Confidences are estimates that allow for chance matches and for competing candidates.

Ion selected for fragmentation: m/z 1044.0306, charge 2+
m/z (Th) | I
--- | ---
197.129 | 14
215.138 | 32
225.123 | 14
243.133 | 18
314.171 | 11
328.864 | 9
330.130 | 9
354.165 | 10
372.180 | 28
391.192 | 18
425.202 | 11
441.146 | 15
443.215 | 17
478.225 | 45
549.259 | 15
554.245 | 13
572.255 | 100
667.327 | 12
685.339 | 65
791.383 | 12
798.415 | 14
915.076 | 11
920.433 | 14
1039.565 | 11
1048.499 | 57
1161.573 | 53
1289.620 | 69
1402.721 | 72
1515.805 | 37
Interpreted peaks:
- 215.138: a2+
- 225.123: b2-H2O+
- 243.133: b2+
- 314.171: internal-LEA
- 330.130: internal-EAE
- 354.165: b3-H2O+
- 372.180: b3+
- 391.192: y3+
- 425.202: b4-H2O+
- 443.215: b4+
- 478.225: y4+
- 549.259: y5+
- 554.245: b5-H2O+
- 572.255: b5+
- 667.327: b6-H2O+
- 685.339: b6+
- 791.383: y7+
- 798.415: b7+
- 920.433: y8+
- 1039.565: b9+
- 1048.499: y9+
- 1161.573: y10+
- 1289.620: y11+
- 1402.721: y12+
- 1515.805: y13+
Suggested sequence: (ac)-SLEAEILQLQEELASSER
Estimated confidence: leaning
Not ruled out: none

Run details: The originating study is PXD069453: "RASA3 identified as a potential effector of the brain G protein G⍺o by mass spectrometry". The sample under study is from Mus musculus. Sample conditions: material: whole brain lysate immunoprecipitate; treatment: control IgG IP; extract: gel plug in-gel tryptic digest. Enzyme used for proteolysis: trypsin. Which instrument? Q Exactive Plus.